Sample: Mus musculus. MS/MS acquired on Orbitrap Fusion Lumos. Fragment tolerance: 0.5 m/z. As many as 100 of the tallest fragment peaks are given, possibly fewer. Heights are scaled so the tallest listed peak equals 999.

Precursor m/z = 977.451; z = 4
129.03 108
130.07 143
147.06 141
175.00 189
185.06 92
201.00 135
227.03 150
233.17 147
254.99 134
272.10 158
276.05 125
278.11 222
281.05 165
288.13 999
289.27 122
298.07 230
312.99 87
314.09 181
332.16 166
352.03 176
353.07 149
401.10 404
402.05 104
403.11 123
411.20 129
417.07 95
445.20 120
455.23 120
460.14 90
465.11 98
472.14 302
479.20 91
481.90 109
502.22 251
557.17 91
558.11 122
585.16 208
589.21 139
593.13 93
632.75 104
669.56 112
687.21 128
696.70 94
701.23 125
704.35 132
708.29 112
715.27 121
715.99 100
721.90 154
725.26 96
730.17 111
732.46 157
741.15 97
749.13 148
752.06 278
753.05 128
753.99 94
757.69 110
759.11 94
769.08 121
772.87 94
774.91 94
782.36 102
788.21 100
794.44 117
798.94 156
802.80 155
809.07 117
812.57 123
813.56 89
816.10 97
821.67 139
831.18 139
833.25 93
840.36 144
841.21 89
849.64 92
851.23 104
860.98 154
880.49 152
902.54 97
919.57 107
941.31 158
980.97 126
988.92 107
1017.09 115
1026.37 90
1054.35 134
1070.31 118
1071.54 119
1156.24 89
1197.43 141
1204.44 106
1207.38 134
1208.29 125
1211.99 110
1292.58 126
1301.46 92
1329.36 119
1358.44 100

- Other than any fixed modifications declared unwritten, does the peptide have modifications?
  Yes. To be listed: phosphorylation on T2, phosphorylation on Y6, phosphorylation on S21 and phosphorylation on Y26.

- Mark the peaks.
  y1 175.00 | y2 288.13 | y3 401.10 | y4 472.14 | y5 585.16 | y7 941.31 | y8 1054.35 | y18²⁺ 1071.54 | b12-H3PO4²⁺ 725.26 | y3 M+1 402.05

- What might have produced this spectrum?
  KT(+79.97)ALDY(+79.97)QEDLLPAFANELVDS(+79.97)AHALY(+79.97)ILALLR [very strong, 99%]